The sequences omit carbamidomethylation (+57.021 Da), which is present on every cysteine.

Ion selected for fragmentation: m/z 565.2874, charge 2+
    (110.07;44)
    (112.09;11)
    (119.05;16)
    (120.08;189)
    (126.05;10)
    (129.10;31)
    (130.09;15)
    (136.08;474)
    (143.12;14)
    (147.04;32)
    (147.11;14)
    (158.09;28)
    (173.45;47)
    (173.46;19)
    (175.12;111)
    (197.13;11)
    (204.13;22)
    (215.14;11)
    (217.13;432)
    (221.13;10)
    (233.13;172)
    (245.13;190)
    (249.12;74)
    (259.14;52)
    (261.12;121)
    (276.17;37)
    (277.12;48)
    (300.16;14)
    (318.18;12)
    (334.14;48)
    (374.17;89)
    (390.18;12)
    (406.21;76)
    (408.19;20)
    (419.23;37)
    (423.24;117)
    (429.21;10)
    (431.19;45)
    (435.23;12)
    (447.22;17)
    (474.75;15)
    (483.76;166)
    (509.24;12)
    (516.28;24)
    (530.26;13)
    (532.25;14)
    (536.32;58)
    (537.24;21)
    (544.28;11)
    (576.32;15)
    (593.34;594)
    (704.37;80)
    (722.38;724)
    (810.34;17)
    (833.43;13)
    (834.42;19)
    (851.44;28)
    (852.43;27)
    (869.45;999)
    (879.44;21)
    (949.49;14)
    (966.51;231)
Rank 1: YPFEGIFTR
Probability correct: 99%
Modified residues: none | Mass error: -0.1 ppm | Explained intensity: 93% | Observed mass: 1128.560 Da | Residues the ladder does not order: none
What each peak is:
869.45	y7
722.38	y6
593.34	y5
136.08	imm. Y
217.13	internal PF-CO
966.51	y8
245.13	internal PF
120.08	imm. F
233.13	a2
483.76	y8²⁺
261.12	b2
423.24	y3
175.12	y1
374.17	internal PFE
704.37	y6-H2O
406.21	y3-NH3
249.12	internal FT
536.32	y4
259.14	y2-NH3
277.12	internal FE
334.14	internal FEG
431.19	internal PFEG
419.23	internal GIFT
276.17	y2
158.09	y1-NH3
851.44	y7-H2O
852.43	y7-NH3
537.24	b4
408.19	b3
447.22	internal FEGI
474.75	y8-H2O²⁺
576.32	y5-NH3
300.16	internal EGI
949.49	y8-NH3
318.18	internal GIF
509.24	a4
435.23	y7²⁺
390.18	b3-H2O
544.28	internal PFEGI
112.09	imm. R-NH3
221.13	internal FT-CO

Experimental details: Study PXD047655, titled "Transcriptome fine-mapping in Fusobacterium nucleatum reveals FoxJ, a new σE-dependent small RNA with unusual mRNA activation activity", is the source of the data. The specimen is from Fusobacterium nucleatum subsp. nucleatum ATCC 23726. Sample details: strain: ATCC 23726; material: cells; genome: NZ_CP028109.1. Cleaved with trypsin. Fragmentation was carried out by HCD, with Orbitrap Fusion as the instrument.